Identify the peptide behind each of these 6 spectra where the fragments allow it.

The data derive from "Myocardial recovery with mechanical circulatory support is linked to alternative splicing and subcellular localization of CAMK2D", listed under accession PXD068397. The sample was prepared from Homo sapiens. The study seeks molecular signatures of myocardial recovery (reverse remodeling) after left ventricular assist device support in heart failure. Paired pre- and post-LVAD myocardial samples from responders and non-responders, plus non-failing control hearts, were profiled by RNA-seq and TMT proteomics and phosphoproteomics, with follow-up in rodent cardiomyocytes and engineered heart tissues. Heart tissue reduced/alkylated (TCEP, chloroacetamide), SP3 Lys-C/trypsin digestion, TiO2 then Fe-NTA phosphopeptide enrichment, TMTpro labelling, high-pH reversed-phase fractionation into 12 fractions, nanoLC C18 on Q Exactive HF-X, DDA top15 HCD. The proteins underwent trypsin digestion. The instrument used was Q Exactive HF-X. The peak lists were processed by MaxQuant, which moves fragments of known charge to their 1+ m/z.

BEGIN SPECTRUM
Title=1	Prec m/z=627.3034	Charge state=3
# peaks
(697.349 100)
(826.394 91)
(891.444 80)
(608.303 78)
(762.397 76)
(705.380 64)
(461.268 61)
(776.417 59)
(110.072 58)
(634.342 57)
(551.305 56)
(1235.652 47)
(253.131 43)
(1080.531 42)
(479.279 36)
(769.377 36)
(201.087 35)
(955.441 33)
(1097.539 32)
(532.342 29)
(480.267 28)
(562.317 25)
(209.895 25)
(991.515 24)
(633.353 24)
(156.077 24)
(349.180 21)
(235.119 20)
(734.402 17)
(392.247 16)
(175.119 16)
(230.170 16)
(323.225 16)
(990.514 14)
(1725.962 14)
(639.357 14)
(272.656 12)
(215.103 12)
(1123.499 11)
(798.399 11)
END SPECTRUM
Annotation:
175.119	y1 +R
634.342	b3 +[+304.2071]-AEE
705.380	b4 +A
776.417	b5 +A
Proposed peptide: [+304.2071]-AEEAAQNISDDQER (0.75)

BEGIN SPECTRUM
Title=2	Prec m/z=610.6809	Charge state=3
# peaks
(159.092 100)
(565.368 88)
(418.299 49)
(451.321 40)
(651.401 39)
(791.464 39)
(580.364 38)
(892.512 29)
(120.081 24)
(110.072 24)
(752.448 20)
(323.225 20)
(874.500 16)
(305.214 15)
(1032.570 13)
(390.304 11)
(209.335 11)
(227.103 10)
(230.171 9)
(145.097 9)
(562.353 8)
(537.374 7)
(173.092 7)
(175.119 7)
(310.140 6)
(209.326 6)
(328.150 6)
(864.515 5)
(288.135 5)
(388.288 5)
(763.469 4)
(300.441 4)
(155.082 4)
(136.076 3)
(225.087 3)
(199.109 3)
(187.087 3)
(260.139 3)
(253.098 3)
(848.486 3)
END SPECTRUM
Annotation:
451.321	y1 +K[+304.2071]
580.364	y2 +E
651.401	y3 +A
752.448	y4 +T
418.299	b1 +[+304.2071]-L
565.368	b2 +F
791.464	b4 +PE
892.512	b5 +T
562.353	y2-H2O
874.500	b5-H2O
390.304	a1
537.374	a2
763.469	a4
864.515	a5
145.097	internal TA-CO
155.082	internal TA-H2O
173.092	internal TA
199.109	internal PE-CO
227.103	internal PE
260.139	internal TW-CO
288.135	internal TW
310.140	internal PET-H2O
328.150	internal PET
120.081	imm(F)
159.092	imm(W)
305.214	tag ion
Proposed peptide: [+304.2071]-LFPETWTAEK[+304.2071] (0.99)
Explained intensity: 84%; Protein: NADH dehydrogenase [ubiquinone] 1 alpha subcomplex assembly factor 4 (NDUFAF4, Q9P032); Stretches of unproven order: P3-E4

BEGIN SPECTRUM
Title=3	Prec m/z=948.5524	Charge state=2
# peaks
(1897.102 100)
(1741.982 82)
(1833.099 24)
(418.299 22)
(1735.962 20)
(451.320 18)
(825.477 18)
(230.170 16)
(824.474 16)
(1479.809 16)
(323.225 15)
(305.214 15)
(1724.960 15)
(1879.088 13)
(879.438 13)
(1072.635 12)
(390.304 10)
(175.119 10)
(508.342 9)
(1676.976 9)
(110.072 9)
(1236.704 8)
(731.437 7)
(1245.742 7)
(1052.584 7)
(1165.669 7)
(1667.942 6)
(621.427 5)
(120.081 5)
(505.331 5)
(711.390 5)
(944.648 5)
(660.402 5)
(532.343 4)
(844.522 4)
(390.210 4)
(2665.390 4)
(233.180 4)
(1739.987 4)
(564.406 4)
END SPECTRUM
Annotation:
175.119	y1 +R
390.210	y4 +GSA
711.390	y7 +HAL
824.474	y8 +L
1052.584	y10 +LD
1165.669	y11 +L
1236.704	y12 +A
418.299	b1 +[+304.2071]-L
532.343	b2 +N
660.402	b3 +Q
731.437	b4 +A
844.522	b5 +L
1072.635	b7 +LD
390.304	a1
110.072	imm(H)
305.214	tag ion
Proposed peptide: [+304.2071]-LNQALLDLHALGSAR (0.99)
Explained intensity: 25%; Protein: Ferritin light chain (FTL, P02792); Stretches of unproven order: L6-D7, H9-L11, G12-A14

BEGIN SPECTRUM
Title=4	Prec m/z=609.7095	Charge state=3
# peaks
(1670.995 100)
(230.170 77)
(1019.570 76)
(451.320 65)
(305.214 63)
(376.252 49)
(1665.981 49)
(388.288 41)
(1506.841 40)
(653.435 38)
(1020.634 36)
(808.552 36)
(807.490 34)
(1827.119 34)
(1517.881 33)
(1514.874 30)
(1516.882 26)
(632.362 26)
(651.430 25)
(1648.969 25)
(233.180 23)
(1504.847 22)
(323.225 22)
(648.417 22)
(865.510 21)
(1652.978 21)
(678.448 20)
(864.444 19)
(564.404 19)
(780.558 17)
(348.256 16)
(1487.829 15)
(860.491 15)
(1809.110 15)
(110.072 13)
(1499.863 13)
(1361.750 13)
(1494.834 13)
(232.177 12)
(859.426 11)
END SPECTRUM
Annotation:
451.320	y1 +K[+304.2071]
564.404	y2 +I
678.448	y3 +N
807.490	y4 +E
1019.570	y6 +PD
808.552	b2 +[+304.2071]-K[+304.2071]A
1020.634	b4 +PD
632.362	b6^2 +EN
780.558	a2
1827.119	precursor
305.214	tag ion
Proposed peptide: [+304.2071]-K[+304.2071]APDENIK[+304.2071] (0.45); alternatively [+304.2071]-K[+304.2071]ADPENIK[+304.2071] (0.30)
Two adjacent residues could be the other way round.

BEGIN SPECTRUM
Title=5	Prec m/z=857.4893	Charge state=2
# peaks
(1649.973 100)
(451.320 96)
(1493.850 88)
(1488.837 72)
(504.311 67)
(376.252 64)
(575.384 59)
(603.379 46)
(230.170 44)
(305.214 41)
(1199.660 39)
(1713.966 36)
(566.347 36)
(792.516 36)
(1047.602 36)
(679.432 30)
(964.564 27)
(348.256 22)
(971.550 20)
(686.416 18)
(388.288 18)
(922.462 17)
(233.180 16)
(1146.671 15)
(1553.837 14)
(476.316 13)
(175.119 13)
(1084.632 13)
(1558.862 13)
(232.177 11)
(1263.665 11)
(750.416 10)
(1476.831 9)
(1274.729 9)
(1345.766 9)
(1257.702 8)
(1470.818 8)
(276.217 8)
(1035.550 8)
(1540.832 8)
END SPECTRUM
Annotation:
451.320	y1 +K[+304.2071]
566.347	y2 +D
679.432	y3 +L
792.516	y4 +I
964.564	y6 +GD
376.252	b1 +[+304.2071]-A
504.311	b2 +Q
603.379	b3 +V
750.416	b4 +M[+15.9949]
922.462	b6 +GD
1035.550	b7 +I
1263.665	b9 +LD
1047.602	y7-CH4SO
1146.671	y8-CH4SO
1274.729	y9-CH4SO
686.416	b4-CH4SO
971.550	b7-CH4SO
1084.632	b8-CH4SO
1199.660	b9-CH4SO
348.256	a1
476.316	a2
575.384	a3
1713.966	precursor
305.214	tag ion
Proposed peptide: [+304.2071]-AQVM[+15.9949]GDILDK[+304.2071] (0.99)
Explained intensity: 64%; Protein: Cardiomyopathy-associated protein 5 (CMYA5, Q8N3K9); Stretches of unproven order: G5-D6

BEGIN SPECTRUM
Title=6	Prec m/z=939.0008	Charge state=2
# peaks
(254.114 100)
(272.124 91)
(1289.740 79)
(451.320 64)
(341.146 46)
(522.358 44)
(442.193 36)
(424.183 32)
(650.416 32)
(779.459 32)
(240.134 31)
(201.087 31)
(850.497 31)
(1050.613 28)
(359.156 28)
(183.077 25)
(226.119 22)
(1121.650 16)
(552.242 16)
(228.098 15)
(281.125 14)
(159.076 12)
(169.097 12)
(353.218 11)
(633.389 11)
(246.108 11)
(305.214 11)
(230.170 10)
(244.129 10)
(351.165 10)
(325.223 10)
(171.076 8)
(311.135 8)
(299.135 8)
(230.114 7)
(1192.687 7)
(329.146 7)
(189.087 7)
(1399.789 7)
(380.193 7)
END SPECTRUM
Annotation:
451.320	y1 +K[+304.2071]
522.358	y2 +A
650.416	y3 +Q
779.459	y4 +E
850.497	y5 +A
1050.613	y7 +LS
1121.650	y8 +A
1192.687	y9 +A
1289.740	y10 +P
201.087	b2 +[+42.0106]-AS
272.124	b3 +A
359.156	b4 +S
633.389	y3-NH3
1399.789	y11-H2O
183.077	b2-H2O
254.114	b3-H2O
341.146	b4-H2O
442.193	b5-H2O
244.129	a3
159.076	internal SA
169.097	internal PA
171.076	internal ST-H2O
189.087	internal ST
226.119	internal QP
228.098	internal SAS-H2O
230.114	internal TQ
240.134	internal PAA
246.108	internal SAS
311.135	internal AEQ-H2O
329.146	internal AEQ
353.218	internal PAAL
305.214	tag ion
Proposed peptide: [+42.0106]-ASASTQPAALSAEQAK[+304.2071] (0.99)
Explained intensity: 89%; Protein: Protein C10 (C12orf57, Q99622); Stretches of unproven order: A1-S2, T5-Q6, L10-S11